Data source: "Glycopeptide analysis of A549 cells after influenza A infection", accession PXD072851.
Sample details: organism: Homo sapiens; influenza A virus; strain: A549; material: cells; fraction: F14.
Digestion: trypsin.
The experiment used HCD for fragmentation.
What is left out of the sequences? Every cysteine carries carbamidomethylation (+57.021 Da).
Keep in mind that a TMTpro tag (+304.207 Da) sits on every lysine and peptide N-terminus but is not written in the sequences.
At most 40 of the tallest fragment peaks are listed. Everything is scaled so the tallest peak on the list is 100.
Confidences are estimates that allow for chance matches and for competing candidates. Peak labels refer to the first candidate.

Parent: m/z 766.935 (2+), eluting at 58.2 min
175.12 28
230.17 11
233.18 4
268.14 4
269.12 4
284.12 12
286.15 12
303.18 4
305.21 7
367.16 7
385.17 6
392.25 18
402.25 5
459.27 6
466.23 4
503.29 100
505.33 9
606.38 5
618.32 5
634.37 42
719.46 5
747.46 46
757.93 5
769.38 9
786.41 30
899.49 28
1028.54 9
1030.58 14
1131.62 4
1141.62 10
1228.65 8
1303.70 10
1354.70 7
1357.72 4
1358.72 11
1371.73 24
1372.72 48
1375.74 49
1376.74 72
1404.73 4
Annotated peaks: [(175.12, "y1"), (303.18, "y2"), (402.25, "y3"), (503.29, "y4"), (618.32, "y5"), (786.41, "y7"), (899.49, "y8"), (1028.54, "y9"), (1141.62, "y10"), (392.25, "b1"), (505.33, "b2"), (634.37, "b3"), (747.46, "b4"), (1030.58, "b7"), (1131.62, "b8"), (286.15, "y2-NH3"), (769.38, "y7-NH3"), (606.38, "a3"), (719.46, "a4"), (757.93, "p-H2O^2"), (284.12, "PAD internal"), (385.17, "PADT internal"), (305.21, "intact tag")]
Interpretation: SLELPADTVQR, 99%
Modified residues: only the fixed ones
Bonds covered: 9 of 10
Protein match: Kynureninase (KYNU, Q16719)
Residues: 5-15
Species: Homo sapiens
Cleavage: one end was not made by the enzyme
Stretches of unproven order: P5-A6